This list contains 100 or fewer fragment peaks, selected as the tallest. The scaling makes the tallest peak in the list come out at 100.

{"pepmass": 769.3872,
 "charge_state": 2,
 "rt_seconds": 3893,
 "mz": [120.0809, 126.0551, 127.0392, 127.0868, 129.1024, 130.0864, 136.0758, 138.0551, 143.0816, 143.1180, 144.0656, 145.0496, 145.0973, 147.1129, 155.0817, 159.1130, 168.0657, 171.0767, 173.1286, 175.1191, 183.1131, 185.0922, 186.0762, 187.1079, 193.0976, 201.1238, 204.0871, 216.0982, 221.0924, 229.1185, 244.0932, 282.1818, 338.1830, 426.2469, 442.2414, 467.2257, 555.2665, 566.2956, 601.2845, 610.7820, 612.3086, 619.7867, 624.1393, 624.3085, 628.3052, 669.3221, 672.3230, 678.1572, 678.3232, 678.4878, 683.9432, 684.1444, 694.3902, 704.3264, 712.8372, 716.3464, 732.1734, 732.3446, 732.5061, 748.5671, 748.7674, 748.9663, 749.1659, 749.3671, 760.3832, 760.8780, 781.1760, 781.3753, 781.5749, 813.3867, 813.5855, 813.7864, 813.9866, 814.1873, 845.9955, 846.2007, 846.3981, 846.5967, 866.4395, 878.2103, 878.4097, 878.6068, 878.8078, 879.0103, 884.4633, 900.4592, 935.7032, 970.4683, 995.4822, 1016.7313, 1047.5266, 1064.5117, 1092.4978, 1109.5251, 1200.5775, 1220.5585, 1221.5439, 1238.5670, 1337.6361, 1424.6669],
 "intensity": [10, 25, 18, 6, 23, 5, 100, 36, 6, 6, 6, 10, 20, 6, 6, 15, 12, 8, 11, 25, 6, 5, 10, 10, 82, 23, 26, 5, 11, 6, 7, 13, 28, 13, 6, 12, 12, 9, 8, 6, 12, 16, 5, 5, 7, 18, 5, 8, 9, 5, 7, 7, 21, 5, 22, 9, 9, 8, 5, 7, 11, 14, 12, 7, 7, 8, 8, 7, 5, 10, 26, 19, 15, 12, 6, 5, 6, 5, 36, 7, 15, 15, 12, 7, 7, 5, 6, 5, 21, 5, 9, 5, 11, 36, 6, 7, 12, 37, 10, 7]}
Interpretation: ISVENEGDKVEYR, 99%
Modified residues: none
Molecular formula: C65H104N18O25
Calculated mass: 1536.7420 Da
Matched intensity: 43%
Bonds covered: 11 of 12
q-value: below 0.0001
Protein match: rRNA 2'-O-methyltransferase fibrillarin (101742289, A0A8R2AJ05)
Species: Bombyx mori
Peaks accounted for: Y immonium (136.0758), internal SV-CO (159.1130), a2 (173.1286), y1 (175.1191), b2-H2O (183.1131), internal SV (187.1079), b2 (201.1238), internal EN-CO (216.0982), internal VE (229.1185), internal EN (244.0932), b3-H2O (282.1818), y2 (338.1830), y3 (467.2257), y9++ (555.2665), y4 (566.2956), y10-H2O++ (610.7820), y10++ (619.7867), y11++ (669.3221), b6 (672.3230), y5 (694.3902), y12-NH3++ (704.3264), y12++ (712.8372), y7 (866.4395), y8 (995.4822), y9-NH3 (1092.4978), y9 (1109.5251), b11 (1200.5775), y10-H2O (1220.5585), y10-NH3 (1221.5439), y10 (1238.5670), y11 (1337.6361), y12 (1424.6669)

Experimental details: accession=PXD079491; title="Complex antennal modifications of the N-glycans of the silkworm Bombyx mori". The sample originates from Bombyx mori. The sample: extract: HILIC glycopeptide enrichment, trypsin in-solution digest. Proteolysis was carried out with trypsin. Instrument used: Q Exactive HF. Fragmentation used: HCD.